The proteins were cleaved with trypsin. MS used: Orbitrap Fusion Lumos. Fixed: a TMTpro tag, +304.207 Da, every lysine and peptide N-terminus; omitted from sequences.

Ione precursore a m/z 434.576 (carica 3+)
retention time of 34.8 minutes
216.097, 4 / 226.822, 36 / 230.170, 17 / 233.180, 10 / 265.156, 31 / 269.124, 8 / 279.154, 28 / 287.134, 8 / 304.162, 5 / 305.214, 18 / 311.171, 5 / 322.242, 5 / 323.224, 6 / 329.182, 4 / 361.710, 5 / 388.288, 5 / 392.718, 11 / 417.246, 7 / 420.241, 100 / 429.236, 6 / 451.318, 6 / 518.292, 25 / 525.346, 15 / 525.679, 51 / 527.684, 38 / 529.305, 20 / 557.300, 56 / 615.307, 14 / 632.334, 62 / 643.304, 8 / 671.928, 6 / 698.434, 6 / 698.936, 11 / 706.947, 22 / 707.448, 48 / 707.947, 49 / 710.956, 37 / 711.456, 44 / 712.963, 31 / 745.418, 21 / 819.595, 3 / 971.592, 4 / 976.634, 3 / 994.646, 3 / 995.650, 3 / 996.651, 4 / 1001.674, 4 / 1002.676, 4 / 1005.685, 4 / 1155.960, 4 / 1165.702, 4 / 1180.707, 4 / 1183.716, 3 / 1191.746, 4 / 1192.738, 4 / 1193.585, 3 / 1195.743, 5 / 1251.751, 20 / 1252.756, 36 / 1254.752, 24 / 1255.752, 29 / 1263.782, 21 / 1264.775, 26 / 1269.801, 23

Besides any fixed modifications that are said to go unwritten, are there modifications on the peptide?
No, none to report.

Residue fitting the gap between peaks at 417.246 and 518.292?
The gap equals 101.046 and corresponds to threonine (T), which has a residue mass of 101.048.

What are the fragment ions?
279.154 = b2++ | 287.134 = y2-NH3 | 304.162 = y2 | 305.214 = intact tag | 311.171 = internal LNT-H2O | 329.182 = internal LNT | 392.718 = b4++ | 417.246 = y3 | 420.241 = b1 | 518.292 = y4 | 529.305 = a2 | 557.300 = b2 | 615.307 = y5-NH3 | 632.334 = y5 | 745.418 = y6

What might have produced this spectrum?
{"DHLNTIER": "99%"}

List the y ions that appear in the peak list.
y2, y3, y4, y5 and y6.

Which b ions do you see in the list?
b1, b2 and b4.

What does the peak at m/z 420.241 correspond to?
For m/z 420.241, the assignment is b1: the first residue (D), charge 1+.

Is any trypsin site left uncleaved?
Zero.